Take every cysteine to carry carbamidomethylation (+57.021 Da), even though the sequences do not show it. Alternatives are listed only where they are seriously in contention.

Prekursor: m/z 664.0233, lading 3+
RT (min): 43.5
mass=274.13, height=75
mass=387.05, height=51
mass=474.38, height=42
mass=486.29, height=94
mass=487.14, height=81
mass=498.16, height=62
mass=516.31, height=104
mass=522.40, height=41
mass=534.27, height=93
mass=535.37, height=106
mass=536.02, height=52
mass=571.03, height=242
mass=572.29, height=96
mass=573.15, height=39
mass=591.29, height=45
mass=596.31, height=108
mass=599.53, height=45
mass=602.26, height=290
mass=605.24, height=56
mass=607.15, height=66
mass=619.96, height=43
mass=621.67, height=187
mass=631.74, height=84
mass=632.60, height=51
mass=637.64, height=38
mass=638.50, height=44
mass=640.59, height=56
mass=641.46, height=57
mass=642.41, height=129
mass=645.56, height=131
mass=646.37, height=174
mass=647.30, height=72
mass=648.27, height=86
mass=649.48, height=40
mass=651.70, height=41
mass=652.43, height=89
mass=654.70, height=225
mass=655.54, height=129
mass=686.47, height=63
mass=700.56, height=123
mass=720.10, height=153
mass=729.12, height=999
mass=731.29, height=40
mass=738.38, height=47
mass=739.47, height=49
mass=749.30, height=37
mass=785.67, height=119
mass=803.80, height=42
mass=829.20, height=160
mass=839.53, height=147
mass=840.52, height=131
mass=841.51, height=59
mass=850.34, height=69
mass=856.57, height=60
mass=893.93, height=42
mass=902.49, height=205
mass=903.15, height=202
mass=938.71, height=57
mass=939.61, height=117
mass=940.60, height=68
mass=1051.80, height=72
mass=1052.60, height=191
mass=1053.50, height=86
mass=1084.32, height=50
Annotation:
516.31  b5-H2O+
522.40  y4+
534.27  b5+
535.37  y9++
571.03  y10++
591.29  b6+
602.26  y17+++
621.67  y11++
700.56  y13++
720.10  y14-H2O++
729.12  y14++
731.29  b8-H2O+
749.30  b8+
785.67  y15++
829.20  y16++
850.34  b9+
902.49  y17++
1052.60  y9-NH3+
1053.50  y9-NH3+ M+1
Candidate: SVFSLGSATAPHAEIPLHR 0.99
Modified residues: none | Mass error: +2.4 ppm | Bond coverage: 9 of 18 | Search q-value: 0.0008 | Protein match: Uncharacterized protein (Tb07.13M20.330, Q57YB4) | Position in protein: 503-521 | Precursor neutral mass: 1989.048 Da | Residues whose order the peaks leave open: S1-V2, S7-A8, P11-I15, P16-R19

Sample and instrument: The sample was obtained from Trypanosoma brucei. Sample details: material: bloodstream-form cells, affinity-purified protein complexes; extract: tandem affinity purification eluate. Proteins were digested with trypsin. Fragmentation was carried out by CID, with LTQ Orbitrap as the instrument. MS2 resolution: low (0.5 m/z tolerance).